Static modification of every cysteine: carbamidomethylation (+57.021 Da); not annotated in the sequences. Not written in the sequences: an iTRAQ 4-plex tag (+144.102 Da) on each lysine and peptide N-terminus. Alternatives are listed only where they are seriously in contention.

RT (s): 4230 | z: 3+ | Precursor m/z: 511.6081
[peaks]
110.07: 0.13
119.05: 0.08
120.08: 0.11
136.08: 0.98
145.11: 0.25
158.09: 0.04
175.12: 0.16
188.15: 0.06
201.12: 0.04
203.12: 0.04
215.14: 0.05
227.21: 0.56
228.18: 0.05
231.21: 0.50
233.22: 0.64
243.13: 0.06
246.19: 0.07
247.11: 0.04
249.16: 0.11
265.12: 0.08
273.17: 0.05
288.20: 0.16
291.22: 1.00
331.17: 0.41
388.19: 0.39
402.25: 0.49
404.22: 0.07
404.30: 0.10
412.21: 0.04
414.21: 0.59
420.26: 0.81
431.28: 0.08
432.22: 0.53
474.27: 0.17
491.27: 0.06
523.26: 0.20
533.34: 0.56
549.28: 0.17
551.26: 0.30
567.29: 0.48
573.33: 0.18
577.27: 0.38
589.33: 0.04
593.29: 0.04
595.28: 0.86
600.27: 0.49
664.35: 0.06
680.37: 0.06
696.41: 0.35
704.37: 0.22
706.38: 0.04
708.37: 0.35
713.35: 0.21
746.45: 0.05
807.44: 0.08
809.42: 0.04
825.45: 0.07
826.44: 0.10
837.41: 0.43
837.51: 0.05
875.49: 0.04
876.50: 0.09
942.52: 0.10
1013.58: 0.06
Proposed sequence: ADTYIEYLEK
Confidence in the match: 0.99
Monoisotopic mass: 1531.8014 Da
Precursor error: +0.7 ppm
Bonds covered: 8 of 9
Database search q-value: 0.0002
Observed mass: 1531.802 Da
Residues the ladder does not order: A1-D2
Labelled peaks: 136.08: immonium Y; 145.11: tag ion; 188.15: a1; 215.14: internal IE-28; 243.13: internal IE; 247.11: internal TY-18; 265.12: internal TY; 291.22: y1; 331.17: b2; 402.25: y2-18; 404.22: a3; 414.21: b3-18; 420.26: y2; 432.22: b3; 533.34: y3; 567.29: a4; 577.27: b4-18; 595.28: b4; 680.37: a5; 696.41: y4; 708.37: b5; 807.44: y5-18; 809.42: a6; 825.45: y5; 837.41: b6
Likely interfering peptide: QDPDIIMVGEIR, 3+, precursor 510.61. Ions: 175.12: y1; 288.20: y2; 388.19: b2; 474.27: y4; 573.33: y5; 600.27: b4; 704.37: y6; 713.35: b5; 826.44: b6

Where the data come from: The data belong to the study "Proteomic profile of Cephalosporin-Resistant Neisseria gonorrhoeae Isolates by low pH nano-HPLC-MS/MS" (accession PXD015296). Sample origin: Neisseria gonorrhoeae. Recorded for this sample: material: cells; medium: GC agar; time: 20 h growth; extract: whole-cell lysate, tryptic peptides; itraq channels: reference strain ATCC 49226 (114) and three cephalosporin-resistant clinical isolates (115, 116, 117). Digestion protease: trypsin. Mass spectrometer: Q Exactive.